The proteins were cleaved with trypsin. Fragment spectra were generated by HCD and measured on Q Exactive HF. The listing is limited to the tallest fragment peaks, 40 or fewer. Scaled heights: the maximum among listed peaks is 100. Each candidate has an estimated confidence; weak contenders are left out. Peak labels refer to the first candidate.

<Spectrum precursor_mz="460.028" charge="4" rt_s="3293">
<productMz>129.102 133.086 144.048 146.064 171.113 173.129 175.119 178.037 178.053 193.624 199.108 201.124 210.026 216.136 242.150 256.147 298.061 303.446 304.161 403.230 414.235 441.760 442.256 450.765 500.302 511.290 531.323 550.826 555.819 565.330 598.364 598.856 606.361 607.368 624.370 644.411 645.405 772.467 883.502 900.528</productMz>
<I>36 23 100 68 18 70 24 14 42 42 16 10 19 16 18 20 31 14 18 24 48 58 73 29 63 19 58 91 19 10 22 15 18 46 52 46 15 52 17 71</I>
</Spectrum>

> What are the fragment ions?
175.119 y1 +R | 304.161 y2 +E | 403.230 y3 +V | 531.323 y4 +K | 644.411 y5 +I | 772.467 y6 +Q | 900.528 y7 +Q | 450.765 y7++ | 500.302 y8++ +V | 550.826 y9++ +T | 607.368 y10++ +L | 216.136 b2 +SK | 414.235 b4 +TP | 511.290 b5 +P | 256.147 b5++ | 624.370 b6 +L | 883.502 y7-NH3 | 441.760 y7-H2O++ | 442.256 y7-NH3++ | 598.364 y10-H2O++ | 598.856 y10-NH3++ | 199.108 b2-NH3 | 606.361 b6-H2O | 173.129 int TV-CO | 201.124 int TV | 242.150 int QI

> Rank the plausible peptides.
SKTPPLLTVQQIKVER
Assignment confidence: 99%

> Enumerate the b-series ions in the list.
b2, b4, b5 and b6.

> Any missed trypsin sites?
Uncut after K2 and K13; total 2.

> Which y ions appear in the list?
y1, y2, y3, y4, y5, y6, y7, y8, y9 and y10.